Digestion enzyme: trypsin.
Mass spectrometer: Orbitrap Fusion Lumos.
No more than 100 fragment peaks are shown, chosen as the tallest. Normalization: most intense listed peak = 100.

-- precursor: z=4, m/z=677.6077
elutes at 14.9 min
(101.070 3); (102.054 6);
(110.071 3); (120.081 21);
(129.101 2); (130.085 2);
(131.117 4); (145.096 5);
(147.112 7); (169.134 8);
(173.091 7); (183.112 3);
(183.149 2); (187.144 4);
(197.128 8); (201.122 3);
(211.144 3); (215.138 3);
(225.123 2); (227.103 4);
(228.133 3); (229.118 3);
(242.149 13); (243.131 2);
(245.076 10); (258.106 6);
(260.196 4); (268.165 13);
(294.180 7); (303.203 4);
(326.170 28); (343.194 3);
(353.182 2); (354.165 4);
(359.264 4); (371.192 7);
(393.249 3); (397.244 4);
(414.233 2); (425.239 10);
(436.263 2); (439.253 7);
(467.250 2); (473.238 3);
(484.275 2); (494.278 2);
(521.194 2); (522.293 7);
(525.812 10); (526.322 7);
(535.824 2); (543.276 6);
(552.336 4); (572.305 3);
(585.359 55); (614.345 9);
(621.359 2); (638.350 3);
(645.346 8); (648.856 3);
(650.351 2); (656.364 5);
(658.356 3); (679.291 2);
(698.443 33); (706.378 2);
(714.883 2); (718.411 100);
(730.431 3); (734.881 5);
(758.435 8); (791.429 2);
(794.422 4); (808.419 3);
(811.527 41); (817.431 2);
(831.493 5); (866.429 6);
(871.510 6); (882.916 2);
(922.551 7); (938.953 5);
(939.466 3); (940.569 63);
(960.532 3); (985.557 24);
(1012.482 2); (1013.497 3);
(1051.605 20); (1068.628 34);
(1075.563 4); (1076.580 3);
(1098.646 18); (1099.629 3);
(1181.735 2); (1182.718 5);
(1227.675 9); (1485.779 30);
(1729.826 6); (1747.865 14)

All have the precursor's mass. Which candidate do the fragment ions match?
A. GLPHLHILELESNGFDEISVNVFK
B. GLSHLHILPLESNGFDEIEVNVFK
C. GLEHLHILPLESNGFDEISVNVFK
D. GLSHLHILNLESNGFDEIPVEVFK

D
Per candidate, the matched b and y ions number 5 for A, 11 for B, 4 for C and 23 for D.

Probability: 99%
Peaks accounted for:
102.05  immonium E
110.07  immonium H
120.08  immonium F
129.10  y_1-H2O
130.09  y_1-NH3
147.11  y_1
197.13  y_3^2
294.18  y_2
326.17  PVE internal
393.25  y_3
425.24  PVEV internal
436.26  b_8^2
439.25  EIPV internal
484.28  b_9-H2O^2
522.29  y_4
572.31  PVEVF internal
614.35  b_11^2
621.36  y_5
645.35  b_6
648.86  b_12-H2O^2
706.38  b_13-NH3^2
714.88  b_13^2
718.41  y_6
730.43  a_7
734.88  b_14-NH3^2
758.44  b_7
808.42  b_15-NH3^2
817.43  y_21^3
831.49  y_7
871.51  b_8
938.95  b_17^2
960.53  y_8
985.56  b_9
1075.56  y_9
1098.65  b_10
1227.68  b_11
1485.78  b_14
1747.87  b_16